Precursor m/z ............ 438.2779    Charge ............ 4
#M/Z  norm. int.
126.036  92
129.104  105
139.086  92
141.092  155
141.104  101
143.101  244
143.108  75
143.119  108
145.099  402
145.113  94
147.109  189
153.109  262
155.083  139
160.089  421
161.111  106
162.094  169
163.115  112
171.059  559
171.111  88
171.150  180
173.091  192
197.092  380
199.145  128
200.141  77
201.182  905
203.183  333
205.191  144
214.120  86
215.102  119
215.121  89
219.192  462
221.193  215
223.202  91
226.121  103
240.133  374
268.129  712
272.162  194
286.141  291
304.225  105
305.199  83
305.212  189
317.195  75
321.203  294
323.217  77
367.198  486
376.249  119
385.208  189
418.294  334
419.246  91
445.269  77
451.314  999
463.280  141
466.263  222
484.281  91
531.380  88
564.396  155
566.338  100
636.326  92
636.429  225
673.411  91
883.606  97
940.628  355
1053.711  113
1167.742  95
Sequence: [Acetyl]-ATAVVVNIGK[iTRAQ8plex]K[iTRAQ8plex], near certain, 99%
Cleavages seen: 9 of 10 | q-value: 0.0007 | From protein: Bifunctional phosphoribosylaminoimidazole carboxylase/phosphoribosylaminoimidazole succinocarboxamide synthetase (Paics, Q9DCL9) | Position in protein: 2-12 | Stretches of unproven order: A1-T2
Explained peaks:
b2-18: 197.09
b2: 215.10
b3-18: 268.13
b3: 286.14
intact tag: 305.21
b4-18: 367.20
b4: 385.21
y1: 451.31
b5-18: 466.26
b5: 484.28
y2: 883.61
y3: 940.63
y4: 1053.71
y5: 1167.74

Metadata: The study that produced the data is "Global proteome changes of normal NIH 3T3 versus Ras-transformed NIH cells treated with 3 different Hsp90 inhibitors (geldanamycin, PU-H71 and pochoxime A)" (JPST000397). The sample originates from Mus musculus. Cleaved with trypsin. The data come from TripleTOF 5600.